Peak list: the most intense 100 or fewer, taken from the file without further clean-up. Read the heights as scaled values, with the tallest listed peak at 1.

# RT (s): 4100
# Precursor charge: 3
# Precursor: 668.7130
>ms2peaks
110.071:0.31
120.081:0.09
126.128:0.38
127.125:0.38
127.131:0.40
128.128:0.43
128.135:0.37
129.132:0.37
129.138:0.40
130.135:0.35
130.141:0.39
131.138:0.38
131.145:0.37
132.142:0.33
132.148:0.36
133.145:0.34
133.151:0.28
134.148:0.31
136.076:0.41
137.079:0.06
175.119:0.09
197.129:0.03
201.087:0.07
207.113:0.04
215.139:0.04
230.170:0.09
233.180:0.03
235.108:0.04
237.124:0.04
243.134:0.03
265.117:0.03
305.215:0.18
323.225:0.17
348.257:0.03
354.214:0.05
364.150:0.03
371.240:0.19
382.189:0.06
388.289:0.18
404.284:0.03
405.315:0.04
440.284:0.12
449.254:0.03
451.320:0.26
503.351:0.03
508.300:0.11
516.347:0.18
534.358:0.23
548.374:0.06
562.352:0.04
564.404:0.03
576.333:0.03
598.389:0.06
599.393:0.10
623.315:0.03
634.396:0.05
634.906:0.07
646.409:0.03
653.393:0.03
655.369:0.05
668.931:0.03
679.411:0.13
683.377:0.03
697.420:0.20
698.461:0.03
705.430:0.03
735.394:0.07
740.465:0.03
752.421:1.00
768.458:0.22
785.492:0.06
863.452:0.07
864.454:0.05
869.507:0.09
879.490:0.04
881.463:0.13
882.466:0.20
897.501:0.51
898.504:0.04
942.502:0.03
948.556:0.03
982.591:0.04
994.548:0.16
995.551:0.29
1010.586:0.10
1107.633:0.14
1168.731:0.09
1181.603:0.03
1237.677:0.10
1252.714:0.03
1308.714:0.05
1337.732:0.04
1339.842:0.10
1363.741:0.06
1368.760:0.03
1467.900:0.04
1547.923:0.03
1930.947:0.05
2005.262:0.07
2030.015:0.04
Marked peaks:
175.119 → y1 +R
371.240 → y3 +PV
508.300 → y4 +H
655.369 → y5 +F
752.421 → y6 +P
881.463 → y7 +E
994.548 → y8 +L
1107.633 → y9 +I
534.358 → b2 +K[+304.2071]T
697.420 → b3 +Y
768.458 → b4 +A
897.501 → b5 +E
449.254 → b5++
1010.586 → b6 +I
1252.714 → b8 +LE
354.214 → y3-NH3
735.394 → y6-NH3
863.452 → y7-H2O
516.347 → b2-H2O
679.411 → b3-H2O
879.490 → b5-H2O
405.315 → a1
740.465 → a4
869.507 → a5
982.591 → a6
197.129 → int. PV
201.087 → int. AE
207.113 → int. YA-CO
215.139 → int. EI-CO
235.108 → int. YA
237.124 → int. TY-CO
243.134 → int. EI
265.117 → int. TY
364.150 → int. YAE
382.189 → int. PFH
110.071 → imm H
120.081 → imm F
136.076 → imm Y
305.215 → whole tag
126.128 → tag reporter
127.125 → tag reporter
127.131 → tag reporter
128.128 → tag reporter
128.135 → tag reporter
129.132 → tag reporter
129.138 → tag reporter
130.135 → tag reporter
130.141 → tag reporter
131.138 → tag reporter
131.145 → tag reporter
132.142 → tag reporter
132.148 → tag reporter
133.145 → tag reporter
133.151 → tag reporter
134.148 → tag reporter
137.079 → imm Y 13C
864.454 → y7-H2O 13C
898.504 → b5 13C
Putative peptide: K[+304.2071]TYAEILEPFHPVR
Probability correct: 0.99
Precursor error: +0.3 ppm; Share of listed intensity explained: 79%; Cleavages seen: 11 of 13; Protein match: NADH dehydrogenase [ubiquinone] 1 subunit C2 (Ndufc2, A6I691); Residues whose order the peaks leave open: K1-T2, P12-V13

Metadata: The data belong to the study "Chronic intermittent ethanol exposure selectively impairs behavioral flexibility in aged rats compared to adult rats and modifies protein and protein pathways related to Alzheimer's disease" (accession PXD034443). Sample species: Rattus norvegicus. Conditions of this sample: material: hippocampus; time: young adult (8 weeks old at start); tmt mix: ethanol gavage and water gavage rats; fraction: 4. The digesting enzyme was trypsin. The mass spectrometer used for acquisition was Q Exactive HF.